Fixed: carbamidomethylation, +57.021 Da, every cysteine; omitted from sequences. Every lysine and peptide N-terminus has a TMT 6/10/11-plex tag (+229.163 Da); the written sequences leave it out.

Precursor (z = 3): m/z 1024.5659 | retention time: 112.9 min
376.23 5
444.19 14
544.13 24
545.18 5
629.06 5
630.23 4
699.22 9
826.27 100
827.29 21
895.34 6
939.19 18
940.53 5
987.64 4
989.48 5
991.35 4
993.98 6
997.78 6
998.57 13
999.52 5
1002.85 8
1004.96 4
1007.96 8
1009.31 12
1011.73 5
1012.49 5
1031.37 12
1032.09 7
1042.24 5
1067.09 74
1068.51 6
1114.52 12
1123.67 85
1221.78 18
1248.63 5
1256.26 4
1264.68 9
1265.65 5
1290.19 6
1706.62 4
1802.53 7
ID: TLPGTPVFSYGDELGLQGALPGQPAK, probable
Monoisotopic mass: 3070.6745 Da
Mass error: +0.5 ppm
Bonds covered: 11 of 25
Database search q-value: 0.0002
Source protein: Amino acid transporter heavy chain SLC3A2 (Slc3a2, P10852)
Residues: 353-378
Neutral mass: 3070.676 Da
Specificity: one end was not made by the enzyme
Marked peaks: 376.23 -> y(1), 544.13 -> y(3), 826.27 -> y(6), 444.19 -> b(2), 699.22 -> b(5), 895.34 -> b(7), 1706.62 -> b(14), 939.19 -> b(16) 2+, 1002.85 -> b(17) 2+, 1031.37 -> b(18) 2+, 1067.09 -> b(19) 2+, 1123.67 -> b(20) 2+, 1264.68 -> b(23) 2+, 993.98 -> b(17)-H2O 2+, 1114.52 -> b(20)-H2O 2+, 545.18 -> y(3) isotope, 827.29 -> y(6) isotope

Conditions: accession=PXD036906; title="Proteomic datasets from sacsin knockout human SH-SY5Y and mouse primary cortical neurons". organism=Mus musculus. For digestion, trypsin was used. Peptide fragmentation: CID. Low-resolution MS/MS; allow 0.5 m/z on fragment masses.